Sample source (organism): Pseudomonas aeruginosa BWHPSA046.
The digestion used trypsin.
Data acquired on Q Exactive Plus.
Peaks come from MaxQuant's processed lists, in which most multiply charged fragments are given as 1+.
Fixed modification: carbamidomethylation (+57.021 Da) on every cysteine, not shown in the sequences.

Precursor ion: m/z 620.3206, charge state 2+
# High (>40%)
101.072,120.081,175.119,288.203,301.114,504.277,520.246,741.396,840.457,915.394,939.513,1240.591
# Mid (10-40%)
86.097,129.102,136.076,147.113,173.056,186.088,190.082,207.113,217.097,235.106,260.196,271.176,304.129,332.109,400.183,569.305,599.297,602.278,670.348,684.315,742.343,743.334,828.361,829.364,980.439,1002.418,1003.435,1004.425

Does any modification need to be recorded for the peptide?
Modifications to report: none.

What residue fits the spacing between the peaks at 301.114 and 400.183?
Here the gap is 99.069, a match for valine (V) with its residue mass of 99.068.

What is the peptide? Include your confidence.
#1 DGQVVATHGDIK: 0.99

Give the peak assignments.
301.114 b3, 840.457 y8, 741.396 y7, 101.072 immonium Q, 260.196 y2, 173.056 b2, 400.183 b4, 86.097 immonium L/I, 670.348 y6, 129.102 y1-H2O, 147.113 y1, 569.305 y5, 980.439 b10